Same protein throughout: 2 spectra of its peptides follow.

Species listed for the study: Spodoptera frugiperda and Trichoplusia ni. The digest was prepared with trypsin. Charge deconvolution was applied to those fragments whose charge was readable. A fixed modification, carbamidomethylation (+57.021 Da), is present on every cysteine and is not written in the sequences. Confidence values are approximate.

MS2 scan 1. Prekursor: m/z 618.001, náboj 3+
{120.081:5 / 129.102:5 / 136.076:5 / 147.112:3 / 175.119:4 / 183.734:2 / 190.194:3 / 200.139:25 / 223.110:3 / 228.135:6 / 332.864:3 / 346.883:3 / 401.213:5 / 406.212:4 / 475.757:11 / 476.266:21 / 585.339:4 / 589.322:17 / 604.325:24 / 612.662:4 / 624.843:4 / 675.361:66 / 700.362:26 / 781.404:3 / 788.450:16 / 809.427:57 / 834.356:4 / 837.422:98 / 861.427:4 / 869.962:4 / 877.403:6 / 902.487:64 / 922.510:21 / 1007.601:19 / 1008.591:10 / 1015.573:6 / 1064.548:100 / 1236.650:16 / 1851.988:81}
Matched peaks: 175.119 -> y1 | 476.266 -> y4 | 604.325 -> y5 | 675.361 -> y6 | 788.450 -> y7 | 902.487 -> y8 | 1015.573 -> y9 | 869.962 -> y15++ | 585.339 -> b5 | 700.362 -> b6 | 837.422 -> b7 | 475.757 -> b8++ | 1064.548 -> b9 | 589.322 -> b10++ | 624.843 -> b11++ | 809.427 -> a7 | 1851.988 -> precursor | 200.139 -> internal-LN-CO | 228.135 -> internal-LN
Suggested sequence: ISIRDDHLNIAQMVAR
Confidence in the match: 0.99
Lower-ranked matches: nothing close

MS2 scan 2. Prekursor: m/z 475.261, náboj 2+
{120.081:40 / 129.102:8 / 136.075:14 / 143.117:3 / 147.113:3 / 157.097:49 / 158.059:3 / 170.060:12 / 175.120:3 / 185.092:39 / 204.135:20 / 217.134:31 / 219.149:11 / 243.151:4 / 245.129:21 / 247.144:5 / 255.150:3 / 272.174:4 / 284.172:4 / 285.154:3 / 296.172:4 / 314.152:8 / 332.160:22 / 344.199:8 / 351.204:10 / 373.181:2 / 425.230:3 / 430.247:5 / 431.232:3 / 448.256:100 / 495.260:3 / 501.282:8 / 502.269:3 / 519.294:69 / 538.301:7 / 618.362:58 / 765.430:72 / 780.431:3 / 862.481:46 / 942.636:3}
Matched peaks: 147.113 -> y1 | 204.135 -> y2 | 351.204 -> y3 | 448.256 -> y4 | 519.294 -> y5 | 618.362 -> y6 | 765.430 -> y7 | 862.481 -> y8 | 185.092 -> b2 | 332.160 -> b3 | 431.232 -> b4 | 502.269 -> b5 | 129.102 -> y1-H2O | 430.247 -> y4-H2O | 314.152 -> b3-H2O | 157.097 -> a2 | 217.134 -> internal-PF-CO | 219.149 -> internal-FV-CO | 245.129 -> internal-PF | 247.144 -> internal-FV | 344.199 -> internal-PFV | 120.081 -> F immonium
Suggested sequence: SPFVAPFGK
Confidence in the match: 0.99
Lower-ranked matches: nothing close

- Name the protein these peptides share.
  RNA helicase (LOC113495785, A0A7E5VQB6, Trichoplusia ni).

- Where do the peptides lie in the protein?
  ISIRDDHLNIAQMVAR (674-689), SPFVAPFGK (978-986).

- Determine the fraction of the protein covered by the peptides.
  The peptides cover 25 of the 1265 residues, i.e. 2%.